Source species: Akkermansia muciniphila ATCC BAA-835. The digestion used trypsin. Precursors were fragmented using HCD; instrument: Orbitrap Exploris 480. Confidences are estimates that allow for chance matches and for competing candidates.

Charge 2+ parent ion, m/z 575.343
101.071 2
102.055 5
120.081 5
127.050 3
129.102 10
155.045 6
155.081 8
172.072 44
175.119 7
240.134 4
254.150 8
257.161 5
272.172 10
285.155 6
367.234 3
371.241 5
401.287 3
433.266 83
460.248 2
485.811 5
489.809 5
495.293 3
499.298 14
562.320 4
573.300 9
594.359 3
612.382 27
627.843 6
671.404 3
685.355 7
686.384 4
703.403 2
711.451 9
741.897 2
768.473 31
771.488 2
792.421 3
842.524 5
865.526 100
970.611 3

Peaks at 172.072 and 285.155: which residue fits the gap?
Gap of 113.083 observed, consistent with residue mass 113.084 for leucine or isoleucine (L/I).

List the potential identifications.
#1 GNLPGVLQVPR [firm, 99%]

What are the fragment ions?
imm(Q) (101.071); b2-NH3 (155.045); internal-PG (155.081); b2 (172.072); y1 (175.119); internal-PGV (254.150); a3 (257.161); y2 (272.172); b3 (285.155); internal-LPGV (367.234); y3 (371.241); y8++ (433.266); y9++ (489.809); internal-PGVLQ (495.293); y4 (499.298); internal-PGVLQV (594.359); y5 (612.382); y6 (711.451); y7 (768.473); y8 (865.526)

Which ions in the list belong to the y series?
y1, y2, y3, y4, y5, y6, y7, y8 and y9.

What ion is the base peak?
The ion at m/z 865.526 is y8, corresponding to the last 8 residues (PGVLQVPR), charge 1+.